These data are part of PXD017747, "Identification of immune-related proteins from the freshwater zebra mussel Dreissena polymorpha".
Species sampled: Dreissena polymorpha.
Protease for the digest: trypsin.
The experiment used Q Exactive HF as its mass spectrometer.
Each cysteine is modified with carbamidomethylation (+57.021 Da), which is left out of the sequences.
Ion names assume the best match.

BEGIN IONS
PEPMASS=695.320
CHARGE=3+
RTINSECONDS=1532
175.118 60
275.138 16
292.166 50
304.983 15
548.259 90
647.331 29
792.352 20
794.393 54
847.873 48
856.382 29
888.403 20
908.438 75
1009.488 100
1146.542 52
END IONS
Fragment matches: 175.118 is y1 | 548.259 is y4 | 647.331 is y5 | 794.393 is y6 | 908.438 is y7 | 1009.488 is y8 | 1146.542 is y9 | 292.166 is b2 | 275.138 is b2-NH3
Match: YKQQNM(+15.99)EHTNFVNCVR
Estimated confidence: very strong
Modified residues: oxidation on M6 | Molecular formula: C87H134N28O28S2 | Theoretical neutral mass: 2082.9364 Da | Protein: Actin-interacting protein 1 (DPMN_067176, A0A9D4BL51) | Observed mass: 2082.938 Da | Residues whose order the peaks leave open: Y1-K2, Q3-E7, N13-V15